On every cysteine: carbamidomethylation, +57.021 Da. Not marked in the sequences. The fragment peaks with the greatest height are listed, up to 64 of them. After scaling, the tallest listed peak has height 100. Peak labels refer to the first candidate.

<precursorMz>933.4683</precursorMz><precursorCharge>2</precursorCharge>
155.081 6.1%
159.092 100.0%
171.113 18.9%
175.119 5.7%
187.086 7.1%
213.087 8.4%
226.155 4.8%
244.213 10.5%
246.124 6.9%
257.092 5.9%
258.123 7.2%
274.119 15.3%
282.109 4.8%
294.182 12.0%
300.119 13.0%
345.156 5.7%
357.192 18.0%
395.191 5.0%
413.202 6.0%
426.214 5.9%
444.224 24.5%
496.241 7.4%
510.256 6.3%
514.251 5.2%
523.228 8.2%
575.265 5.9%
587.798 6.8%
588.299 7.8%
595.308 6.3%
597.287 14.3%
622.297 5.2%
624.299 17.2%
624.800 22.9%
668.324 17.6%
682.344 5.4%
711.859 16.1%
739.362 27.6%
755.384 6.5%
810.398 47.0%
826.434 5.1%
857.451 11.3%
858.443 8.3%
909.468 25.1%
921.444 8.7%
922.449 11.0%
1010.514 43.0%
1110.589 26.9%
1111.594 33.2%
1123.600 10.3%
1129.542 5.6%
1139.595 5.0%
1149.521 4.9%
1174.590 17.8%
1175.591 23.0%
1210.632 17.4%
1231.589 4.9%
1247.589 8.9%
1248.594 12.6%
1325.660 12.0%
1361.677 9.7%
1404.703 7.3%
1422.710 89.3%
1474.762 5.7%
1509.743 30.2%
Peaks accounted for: 294.18 is y2, 510.26 is y4, 597.29 is y5, 668.32 is y6, 739.36 is y7, 810.40 is y8, 909.47 is y9, 1010.51 is y10, 1123.60 is y11, 1210.63 is y12, 1325.66 is y13, 1422.71 is y14, 711.86 is y14++, 1509.74 is y15, 171.11 is b2, 357.19 is b3, 444.22 is b4, 1404.70 is y14-H2O, 426.21 is b4-H2O, 213.09 is int. PD, 246.12 is int. WS-CO, 258.12 is int. AW, 274.12 is int. WS, 282.11 is int. SPD-H2O, 300.12 is int. SPD, 345.16 is int. AWS, 413.20 is int. PDSL, 514.25 is int. PDSLT, 159.09 is W immonium
ID: VAWSPDSLTVAAASTDFK, 99%
Modified residues: none; Calculated mass: 1864.9207 Da; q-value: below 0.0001; Stretches of unproven order: V1-A2, T15-D16, F17-K18

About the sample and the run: Sample from Entamoeba histolytica HM-1:IMSS. Sample conditions: strain: HM-1:IMSS; material: trophozoites; genotype: HA-EhRacM overexpression; treatment: DSP crosslinking; medium: BIS medium; extract: anti-HA co-immunoprecipitation eluate. Proteins were subjected to digestion with trypsin. Instrument of acquisition: Orbitrap Fusion Lumos.